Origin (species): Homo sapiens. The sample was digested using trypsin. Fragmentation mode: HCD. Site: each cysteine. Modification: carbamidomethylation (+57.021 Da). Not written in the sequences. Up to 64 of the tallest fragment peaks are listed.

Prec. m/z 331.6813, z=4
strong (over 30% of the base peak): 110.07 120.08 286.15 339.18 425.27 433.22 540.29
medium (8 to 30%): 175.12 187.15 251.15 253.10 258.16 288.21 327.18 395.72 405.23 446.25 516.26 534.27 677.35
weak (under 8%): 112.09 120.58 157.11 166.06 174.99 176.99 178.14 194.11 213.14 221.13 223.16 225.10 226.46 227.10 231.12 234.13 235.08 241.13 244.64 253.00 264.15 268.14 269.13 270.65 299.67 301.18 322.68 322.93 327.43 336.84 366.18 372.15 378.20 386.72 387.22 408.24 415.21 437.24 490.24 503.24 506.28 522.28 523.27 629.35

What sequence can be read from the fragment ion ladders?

Precursor record: m/z 331.6813 | charge 4+ | neutral mass 1322.696 Da.

From the C-terminus, the y series, with water plus one proton (19.018) as its origin:
y1 175.12: +156.10 = R
y2 288.21: +113.09 = L/I
y3 425.27: +137.06 = H
y4 540.29: +115.02 = D
y5 677.35: +137.06 = H
Taking the last y ion from MH+ leaves 646.35 = a gap that this step does not resolve

b series read N-terminus first; origin at a proton (1.007):
b2 286.15: +285.14 = a gap that fits E + R, or V + W (order open)
b3 433.22: +147.07 = F
b4 534.27: +101.05 = T

From b 534.27, y 677.35 and the neutral mass: 113.09 = L/I

Together the steps give <gap 285.14>FTLHDHLR, with each open stretch written as its mass. Any L could be I.

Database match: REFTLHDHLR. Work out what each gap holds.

RE weighs 285.144, for the gap of 285.14.
The peptide's calculated mass is 1322.684 Da.

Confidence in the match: very high, 99%
Marked peaks: 110.07: imm(H), 112.09: imm(R-NH3), 120.08: imm(F), 157.11: y1-H2O, 175.12: y1, 213.14: y3²⁺, 223.16: internal LH-CO, 225.10: internal HD-CO, 226.46: y5³⁺, 251.15: internal LH, 253.10: internal HD, 258.16: a2, 264.15: y6³⁺, 268.14: b2-H2O, 269.13: b2-NH3, 270.65: y4²⁺, 286.15: b2, 288.21: y2, 327.18: precursor-H2O⁴⁺, 327.43: precursor-H2O⁴⁺ iso1, 339.18: y5²⁺, 366.18: internal LHD, 386.72: y6-H2O²⁺, 395.72: y6²⁺, 405.23: a3, 408.24: y3-NH3, 415.21: b3-H2O, 425.27: y3, 433.22: b3, 437.24: y7-H2O²⁺, 446.25: y7²⁺, 503.24: internal LHDH, 506.28: a4, 516.26: b4-H2O, 522.28: y4-H2O, 523.27: y4-NH3, 534.27: b4, 540.29: y4, 629.35: b5-H2O, 677.35: y5